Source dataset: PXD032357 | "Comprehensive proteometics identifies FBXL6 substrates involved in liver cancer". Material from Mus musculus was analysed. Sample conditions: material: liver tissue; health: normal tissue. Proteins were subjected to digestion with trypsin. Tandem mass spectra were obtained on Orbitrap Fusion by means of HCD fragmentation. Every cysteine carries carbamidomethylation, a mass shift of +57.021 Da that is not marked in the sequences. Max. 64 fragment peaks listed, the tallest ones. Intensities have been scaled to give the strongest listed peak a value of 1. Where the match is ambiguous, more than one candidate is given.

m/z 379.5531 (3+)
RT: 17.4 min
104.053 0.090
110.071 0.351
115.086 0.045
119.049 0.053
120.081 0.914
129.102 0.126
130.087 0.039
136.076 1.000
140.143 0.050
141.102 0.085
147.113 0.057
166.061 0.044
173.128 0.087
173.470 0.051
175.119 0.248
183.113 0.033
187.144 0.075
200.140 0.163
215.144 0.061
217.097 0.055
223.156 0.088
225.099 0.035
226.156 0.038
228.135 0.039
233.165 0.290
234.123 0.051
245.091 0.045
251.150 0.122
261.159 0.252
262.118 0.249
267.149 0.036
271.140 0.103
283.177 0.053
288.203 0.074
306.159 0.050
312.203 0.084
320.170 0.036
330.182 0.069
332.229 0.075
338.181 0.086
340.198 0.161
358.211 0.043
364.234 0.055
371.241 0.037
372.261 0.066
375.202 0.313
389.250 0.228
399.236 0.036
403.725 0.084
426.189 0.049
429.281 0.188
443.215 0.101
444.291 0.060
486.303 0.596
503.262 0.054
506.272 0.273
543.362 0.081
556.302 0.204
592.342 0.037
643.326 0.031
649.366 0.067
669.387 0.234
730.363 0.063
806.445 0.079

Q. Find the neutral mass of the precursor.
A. Result 1135.637 Da; calc: (m/z − 1.00728) × 3.

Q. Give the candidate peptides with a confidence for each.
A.
1) IFNLYPK(gg)K - near certain

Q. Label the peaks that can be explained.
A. immonium F at 120.081, y1-H2O at 129.102, y1-NH3 at 130.087, immonium Y at 136.076, y1 at 147.113, internal NL-CO at 200.140, internal NL at 228.135, a2 at 233.165, internal FN-CO at 234.123, b2 at 261.159, internal FN at 262.118, internal PK(gg)-CO at 312.203, internal PK(gg) at 340.198, y2-H2O at 371.241, b3 at 375.202, y2 at 389.250, y3 at 486.303, internal YPK(gg) at 503.262, y4 at 649.366

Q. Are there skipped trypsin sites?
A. Count: 0.

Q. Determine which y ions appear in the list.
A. y1, y2, y3 and y4.

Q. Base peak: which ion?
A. mz=136.076; ion=immonium Y; description=the immonium ion of tyrosine